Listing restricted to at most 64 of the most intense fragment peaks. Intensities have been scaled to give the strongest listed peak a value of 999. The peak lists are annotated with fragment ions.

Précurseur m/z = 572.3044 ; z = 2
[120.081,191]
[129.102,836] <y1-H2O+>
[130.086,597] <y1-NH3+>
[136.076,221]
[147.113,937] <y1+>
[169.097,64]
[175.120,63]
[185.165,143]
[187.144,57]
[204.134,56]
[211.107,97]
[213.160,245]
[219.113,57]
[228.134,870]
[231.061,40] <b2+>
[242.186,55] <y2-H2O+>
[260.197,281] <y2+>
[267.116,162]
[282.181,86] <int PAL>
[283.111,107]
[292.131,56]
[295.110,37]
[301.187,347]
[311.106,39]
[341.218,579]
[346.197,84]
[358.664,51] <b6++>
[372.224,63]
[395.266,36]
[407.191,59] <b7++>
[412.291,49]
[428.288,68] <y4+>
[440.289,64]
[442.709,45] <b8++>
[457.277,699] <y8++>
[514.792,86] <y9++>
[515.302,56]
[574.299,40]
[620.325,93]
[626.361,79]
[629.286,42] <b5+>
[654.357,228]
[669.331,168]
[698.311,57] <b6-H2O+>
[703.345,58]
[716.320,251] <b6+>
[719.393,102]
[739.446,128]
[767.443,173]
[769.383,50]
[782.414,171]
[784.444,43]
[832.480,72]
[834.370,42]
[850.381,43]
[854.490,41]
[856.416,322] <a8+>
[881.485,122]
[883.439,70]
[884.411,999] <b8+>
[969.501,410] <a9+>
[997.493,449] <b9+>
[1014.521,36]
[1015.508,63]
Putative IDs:
#1 DDLRESPALK - 0.99
Elemental formula: C48H82N14O18 | Theoretical neutral mass: 1142.5932 Da | Share of listed intensity explained: 53% | Taxon: Fervidobacterium pennivorans | Neutral mass: 1142.594 Da | Specificity: one end was not made by the enzyme | Stretches of unproven order: L3-E5

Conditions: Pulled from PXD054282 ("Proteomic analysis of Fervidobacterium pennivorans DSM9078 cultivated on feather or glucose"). The biological source of the sample is Fervidobacterium pennivorans DSM 9078. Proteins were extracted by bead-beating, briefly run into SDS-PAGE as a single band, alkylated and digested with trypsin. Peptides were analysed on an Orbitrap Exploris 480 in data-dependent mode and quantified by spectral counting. The sample: strain: DSM 9078; genome: CP003260. The proteins were cleaved with trypsin. MS used: Orbitrap Exploris 480.